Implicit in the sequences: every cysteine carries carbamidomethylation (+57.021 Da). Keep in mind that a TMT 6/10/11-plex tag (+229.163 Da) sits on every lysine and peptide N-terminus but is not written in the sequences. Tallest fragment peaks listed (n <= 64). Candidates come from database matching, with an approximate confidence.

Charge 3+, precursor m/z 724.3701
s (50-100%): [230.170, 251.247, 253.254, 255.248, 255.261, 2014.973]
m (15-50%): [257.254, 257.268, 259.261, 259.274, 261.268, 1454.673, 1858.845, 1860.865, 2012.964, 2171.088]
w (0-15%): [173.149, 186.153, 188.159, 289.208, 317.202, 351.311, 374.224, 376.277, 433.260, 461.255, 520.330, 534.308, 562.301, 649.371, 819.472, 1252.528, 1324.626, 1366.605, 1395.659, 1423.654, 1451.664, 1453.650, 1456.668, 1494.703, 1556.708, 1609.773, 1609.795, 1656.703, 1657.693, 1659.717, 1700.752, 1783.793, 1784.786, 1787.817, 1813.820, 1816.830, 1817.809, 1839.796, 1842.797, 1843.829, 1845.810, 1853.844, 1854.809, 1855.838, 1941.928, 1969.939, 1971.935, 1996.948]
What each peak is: none made
Sequence: not identified

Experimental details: The sample material stems from Mytilus galloprovincialis. Sample conditions: material: oocytes; multiplexed conditions: seawater control, DMSO 1.5 M, ethylene glycol 1.5 M, each cryoprotectant with flash freezing or monitored slow freezing; fraction: 3. Protease used: trypsin. The instrument in this experiment was LTQ Orbitrap Elite.